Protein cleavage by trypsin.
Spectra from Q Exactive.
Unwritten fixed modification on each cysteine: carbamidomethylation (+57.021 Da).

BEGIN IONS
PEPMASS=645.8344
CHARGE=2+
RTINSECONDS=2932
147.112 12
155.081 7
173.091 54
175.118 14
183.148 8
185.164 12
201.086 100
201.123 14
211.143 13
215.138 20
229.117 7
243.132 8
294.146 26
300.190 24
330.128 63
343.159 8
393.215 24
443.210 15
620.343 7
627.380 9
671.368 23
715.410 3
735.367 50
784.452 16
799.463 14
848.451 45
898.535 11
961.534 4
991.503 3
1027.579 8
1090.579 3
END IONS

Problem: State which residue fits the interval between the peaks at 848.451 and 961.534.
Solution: Peak-to-peak difference 113.083; matches leucine or isoleucine (L/I), residue mass 113.084.

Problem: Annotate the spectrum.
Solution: 147.112 is y1 | 173.091 is a2 | 201.086 is b2 | 201.123 is internal ID-28 | 215.138 is internal EL-28 | 229.117 is internal ID | 243.132 is internal EL | 294.146 is y2 | 330.128 is b3 | 343.159 is internal IDN | 393.215 is y3 | 443.210 is b4 | 620.343 is y5 | 671.368 is y6-64 | 735.367 is y6 | 784.452 is y7-64 | 848.451 is y7 | 961.534 is y8 | 1090.579 is y9

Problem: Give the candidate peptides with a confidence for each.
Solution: AQ[Deamidated]ELIDNIVM[Oxidation]K
Estimated confidence: high, 99%